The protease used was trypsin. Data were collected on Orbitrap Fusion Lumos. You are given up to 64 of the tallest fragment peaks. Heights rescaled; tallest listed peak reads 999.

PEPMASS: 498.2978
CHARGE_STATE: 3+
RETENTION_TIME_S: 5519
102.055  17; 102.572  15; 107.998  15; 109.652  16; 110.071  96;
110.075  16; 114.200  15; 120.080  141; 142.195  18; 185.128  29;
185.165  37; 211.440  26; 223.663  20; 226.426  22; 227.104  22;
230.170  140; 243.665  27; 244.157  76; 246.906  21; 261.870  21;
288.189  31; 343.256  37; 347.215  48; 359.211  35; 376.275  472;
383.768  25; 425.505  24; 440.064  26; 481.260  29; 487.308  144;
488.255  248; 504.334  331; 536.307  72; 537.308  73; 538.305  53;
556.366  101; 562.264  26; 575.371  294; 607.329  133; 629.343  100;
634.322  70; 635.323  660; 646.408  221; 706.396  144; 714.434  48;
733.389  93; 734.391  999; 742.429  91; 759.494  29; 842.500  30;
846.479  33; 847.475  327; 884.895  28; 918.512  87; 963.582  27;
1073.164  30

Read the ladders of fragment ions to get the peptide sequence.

The precursor, m/z 498.2978 with charge state 3+, has neutral mass 1491.872 Da.

In the y series, reading runs from the C-terminus and begins at water plus a proton (19.018):
y1 376.275: +357.257 = K(+229.16)
y2 504.334: +128.059 = Q
y3 575.371: +71.037 = A
y4 646.408: +71.037 = A
y5 759.494: +113.086 = L/I
Step from the final y ion to the whole peptide (MH+): 733.38 = unidentified residues

b ions: N-terminus first, starting mass one proton (1.007):
b1 359.211: +358.204 = E with the terminal +229.16
b2 488.255: +129.044 = E
b3 635.323: +147.068 = F
b4 734.391: +99.068 = V
b5 847.475: +113.084 = L/I
b6 918.512: +71.037 = A
End of the b ladder to MH+ - H2O: 556.36 = unidentified residues

Calculated mass 1491.870 Da; matched peptide (+229.16)-EEFVLAAQK(+229.16). The steps do not tell L from I, so the letters chosen there are not shown by the ladders.

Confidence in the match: 99%
Interpreted peaks: 376.275 y1 | 504.334 y2 | 575.371 y3 | 288.189 y3²⁺ | 646.408 y4 | 759.494 y5 | 359.211 b1 | 488.255 b2 | 635.323 b3 | 734.391 b4 | 847.475 b5 | 918.512 b6 | 487.308 y2-NH3 | 244.157 y2-NH3²⁺ | 607.329 a3 | 706.396 a4 | 185.128 int LA | 102.055 imm. E | 120.080 imm. F | 230.170 whole tag